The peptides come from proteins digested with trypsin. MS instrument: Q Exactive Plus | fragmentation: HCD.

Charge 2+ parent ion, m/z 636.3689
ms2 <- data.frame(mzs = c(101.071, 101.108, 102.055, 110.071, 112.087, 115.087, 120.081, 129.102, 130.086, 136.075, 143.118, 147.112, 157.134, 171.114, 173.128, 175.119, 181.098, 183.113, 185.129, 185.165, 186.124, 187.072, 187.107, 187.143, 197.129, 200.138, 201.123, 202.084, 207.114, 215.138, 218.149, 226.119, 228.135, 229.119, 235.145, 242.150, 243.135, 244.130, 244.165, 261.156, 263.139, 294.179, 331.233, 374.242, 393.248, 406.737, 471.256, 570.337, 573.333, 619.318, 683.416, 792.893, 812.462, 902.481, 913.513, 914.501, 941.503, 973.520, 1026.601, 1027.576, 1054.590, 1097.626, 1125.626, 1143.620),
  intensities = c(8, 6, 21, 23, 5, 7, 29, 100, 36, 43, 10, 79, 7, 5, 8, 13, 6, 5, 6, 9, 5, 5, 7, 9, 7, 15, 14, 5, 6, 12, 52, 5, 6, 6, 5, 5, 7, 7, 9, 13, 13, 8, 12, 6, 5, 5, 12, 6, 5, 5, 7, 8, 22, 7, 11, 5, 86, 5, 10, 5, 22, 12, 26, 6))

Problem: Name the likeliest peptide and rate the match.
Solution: LTRAQLEEIAK
Posterior probability: 99%

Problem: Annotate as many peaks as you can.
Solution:
Q immonium 101.07
K immonium 101.11
E immonium 102.06
R-NH3 immonium 112.09
y1-H2O 129.10
y1-NH3 130.09
y1 147.11
internal IA-CO 157.13
internal IA 185.13
a2 187.14
b2-H2O 197.13
y2-H2O 200.14
y2-NH3 201.12
b2 215.14
y2 218.15
internal QL 242.15
internal LE 243.14
y3 331.23
b7(2+) 406.74
b8(2+) 471.26
b5 570.34
b6 683.42
b7 812.46
a8 913.51
b8 941.50
b9 1054.59
a10 1097.63
b10 1125.63

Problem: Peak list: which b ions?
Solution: b2, b5, b6, b7, b8, b9 and b10.

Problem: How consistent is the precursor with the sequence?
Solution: The deviation from the calculated m/z of 636.3695 is -1.0 ppm.

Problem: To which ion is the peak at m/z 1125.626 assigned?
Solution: At m/z 1125.626: b10, corresponding to the first 10 residues (LTRAQLEEIA), charge 1+.

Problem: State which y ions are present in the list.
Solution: y1, y2 and y3.